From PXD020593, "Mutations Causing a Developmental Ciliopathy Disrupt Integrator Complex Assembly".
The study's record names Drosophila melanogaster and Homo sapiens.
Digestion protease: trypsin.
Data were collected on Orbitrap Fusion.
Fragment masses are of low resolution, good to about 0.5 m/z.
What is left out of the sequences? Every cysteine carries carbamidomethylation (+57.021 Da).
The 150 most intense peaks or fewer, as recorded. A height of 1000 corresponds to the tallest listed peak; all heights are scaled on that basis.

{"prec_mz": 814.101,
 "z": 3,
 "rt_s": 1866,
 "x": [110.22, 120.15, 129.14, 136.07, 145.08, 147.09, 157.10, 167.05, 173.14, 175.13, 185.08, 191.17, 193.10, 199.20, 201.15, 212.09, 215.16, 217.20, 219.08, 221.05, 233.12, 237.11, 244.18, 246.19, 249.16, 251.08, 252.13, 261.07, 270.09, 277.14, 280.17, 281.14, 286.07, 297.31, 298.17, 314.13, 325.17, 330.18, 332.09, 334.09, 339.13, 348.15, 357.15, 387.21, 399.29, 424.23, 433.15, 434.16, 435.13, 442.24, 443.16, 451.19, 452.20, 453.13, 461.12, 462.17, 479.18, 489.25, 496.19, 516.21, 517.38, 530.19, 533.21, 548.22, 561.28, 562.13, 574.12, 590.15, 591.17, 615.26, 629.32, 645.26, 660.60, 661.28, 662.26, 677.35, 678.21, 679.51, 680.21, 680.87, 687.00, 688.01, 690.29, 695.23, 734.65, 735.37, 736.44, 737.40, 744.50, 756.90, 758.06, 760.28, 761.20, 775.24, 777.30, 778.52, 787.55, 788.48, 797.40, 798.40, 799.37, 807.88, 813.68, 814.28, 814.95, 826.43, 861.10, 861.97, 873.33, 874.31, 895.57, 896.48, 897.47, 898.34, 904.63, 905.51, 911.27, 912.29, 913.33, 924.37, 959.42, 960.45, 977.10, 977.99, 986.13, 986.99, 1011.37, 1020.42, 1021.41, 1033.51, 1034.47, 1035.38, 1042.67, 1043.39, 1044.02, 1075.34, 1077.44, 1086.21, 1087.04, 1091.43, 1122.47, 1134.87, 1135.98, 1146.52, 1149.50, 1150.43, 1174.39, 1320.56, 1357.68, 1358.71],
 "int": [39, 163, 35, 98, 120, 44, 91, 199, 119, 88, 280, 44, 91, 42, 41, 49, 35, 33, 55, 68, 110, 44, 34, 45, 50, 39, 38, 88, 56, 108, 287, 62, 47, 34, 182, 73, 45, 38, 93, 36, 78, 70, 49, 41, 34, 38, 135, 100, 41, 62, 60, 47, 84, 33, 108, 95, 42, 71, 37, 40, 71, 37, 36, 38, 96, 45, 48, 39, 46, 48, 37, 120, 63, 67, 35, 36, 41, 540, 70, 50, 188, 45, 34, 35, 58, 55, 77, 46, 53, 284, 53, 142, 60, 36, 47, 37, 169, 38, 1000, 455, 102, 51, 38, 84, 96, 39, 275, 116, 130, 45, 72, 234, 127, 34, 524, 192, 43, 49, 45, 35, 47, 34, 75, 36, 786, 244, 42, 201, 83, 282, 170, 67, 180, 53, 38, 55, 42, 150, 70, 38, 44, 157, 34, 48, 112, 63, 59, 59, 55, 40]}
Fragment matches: y(1) = 175.13 | y(3) = 387.21 | y(4) = 516.21 | y(5) = 629.32 | y(7) = 797.40 | y(8) = 896.48 | y(9) = 1033.51 | y(12) = 1357.68 | y(12)(2+) = 679.51 | y(14)(2+) = 787.55 | y(15)(2+) = 861.10 | y(16)(2+) = 904.63 | y(17)(2+) = 986.13 | y(18)(2+) = 1042.67 | y(19)(2+) = 1086.21 | y(20)(2+) = 1134.87 | y(20)(3+) = 756.90 | b(2) = 173.14 | b(3) = 270.09 | b(4) = 357.15 | y(1)-H2O = 157.10 | b(5)-H2O = 452.20 | a(2) = 145.08 | immonium F = 120.15 | immonium Y = 136.07 | b(5)-H2O isotope = 453.13 | y(7) isotope = 798.40 | y(8) isotope = 897.47 | y(9) isotope = 1034.47 | y(12) isotope = 1358.71
Interpretation: ATPSIYSFSEPNIHVPALEIVR, very high
PTMs: none | Chemical formula: C112H174N28O33 | Calculated monoisotopic mass: 2439.2798 Da | Backbone bonds with an ion: 15 of 21